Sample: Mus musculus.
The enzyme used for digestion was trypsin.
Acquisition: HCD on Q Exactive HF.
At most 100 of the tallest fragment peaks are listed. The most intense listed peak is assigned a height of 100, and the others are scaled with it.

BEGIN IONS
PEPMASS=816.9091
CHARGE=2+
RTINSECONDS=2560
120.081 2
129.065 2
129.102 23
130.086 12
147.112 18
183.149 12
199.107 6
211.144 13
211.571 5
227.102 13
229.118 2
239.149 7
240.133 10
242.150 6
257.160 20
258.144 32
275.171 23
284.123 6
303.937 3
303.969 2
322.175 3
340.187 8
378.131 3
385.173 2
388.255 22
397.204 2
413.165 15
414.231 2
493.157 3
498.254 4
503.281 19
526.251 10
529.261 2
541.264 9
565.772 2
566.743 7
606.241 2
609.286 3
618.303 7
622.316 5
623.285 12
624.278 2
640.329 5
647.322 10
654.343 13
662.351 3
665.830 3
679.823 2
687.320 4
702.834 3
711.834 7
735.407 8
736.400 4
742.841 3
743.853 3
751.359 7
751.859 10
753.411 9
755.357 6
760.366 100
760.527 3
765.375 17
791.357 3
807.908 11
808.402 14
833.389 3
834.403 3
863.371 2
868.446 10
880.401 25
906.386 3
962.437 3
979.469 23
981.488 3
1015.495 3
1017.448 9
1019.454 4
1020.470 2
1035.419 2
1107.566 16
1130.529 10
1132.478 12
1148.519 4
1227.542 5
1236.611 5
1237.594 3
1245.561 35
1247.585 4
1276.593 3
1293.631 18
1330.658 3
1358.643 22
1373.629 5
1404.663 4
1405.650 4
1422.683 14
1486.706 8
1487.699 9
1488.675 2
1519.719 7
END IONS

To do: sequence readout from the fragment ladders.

With a charge of 2+, the precursor at m/z 816.9091 amounts to 1631.804 Da as a neutral molecule.

Take water plus a proton (19.018) as the start and read the y series from the C-terminus:
y1 147.112: +128.094 = K
y2 275.171: +128.059 = Q
y3 388.255: +113.084 = L/I
y4 503.281: +115.026 = D
y5 618.303: +115.022 = D
y6 765.375: +147.072 = F
y7 880.401: +115.026 = D
y8 979.469: +99.068 = V
y9 1107.566: +128.097 = K
y10 1236.611: +129.045 = E
y11 1293.631: +57.020 = G
y12 1422.683: +129.052 = E
y13 1519.719: +97.036 = P
Last y ion to MH+: 113.09 = L/I

Take a proton (1.007) as the start and read the b series from the N-terminus:
b2 211.144: +210.137 = a mass that would fit L/I + P
b3 340.187: +129.043 = E
b4 397.204: +57.017 = G
b5 526.251: +129.047 = E
b6 654.343: +128.092 = K
b7 753.411: +99.068 = V
b8 868.446: +115.035 = D
b9 1015.495: +147.049 = F
b10 1130.529: +115.034 = D
b11 1245.561: +115.032 = D
b12 1358.643: +113.082 = L/I
b13 1486.706: +128.063 = Q
From the last b ion up to MH+ less water: 128.09 = K

The matching peptide is IPEGEKVDFDDIQK; 1631.804 Da is its calculated mass. Caveat: nothing in these steps tells L from I.

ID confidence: high, 99%
Identified fragments: {"imm F": 120.081, "y1-H2O": 129.102, "y1-NH3": 130.086, "y1": 147.112, "a2": 183.149, "internal-PE-CO": 199.107, "b2": 211.144, "internal-PE": 227.102, "internal-DI": 229.118, "internal-IQ": 242.150, "y2-H2O": 257.160, "y2-NH3": 258.144, "y2": 275.171, "internal-PEG": 284.123, "b3-H2O": 322.175, "b3": 340.187, "internal-DFD": 378.131, "y3": 388.255, "b4": 397.204, "internal-PEGE": 413.165, "internal-GEKV": 414.231, "internal-DFDD": 493.157, "a5": 498.254, "y4": 503.281, "b5": 526.251, "internal-PEGEK": 541.264, "b10^2": 565.772, "y5": 618.303, "b11^2": 623.285, "internal-PEGEKV": 640.329, "y11^2": 647.322, "b6": 654.343, "b12^2": 679.823, "y12-H2O^2": 702.834, "y12^2": 711.834, "b7-H2O": 735.407, "b13^2": 743.853, "y13-H2O^2": 751.359, "y13-NH3^2": 751.859, "b7": 753.411, "y13^2": 760.366, "y6": 765.375, "precursor-H2O^2": 807.908, "precursor-NH3^2": 808.402, "y7-NH3": 863.371, "b8": 868.446, "y7": 880.401, "y8-NH3": 962.437, "y8": 979.469, "b9": 1015.495, "y9": 1107.566, "b10": 1130.529, "b11-H2O": 1227.542, "y10": 1236.611, "b11": 1245.561, "y11-NH3": 1276.593, "y11": 1293.631, "a12": 1330.658, "b12": 1358.643, "y12-H2O": 1404.663, "y12-NH3": 1405.650, "y12": 1422.683, "b13": 1486.706, "b13 M+1": 1487.699, "y13": 1519.719}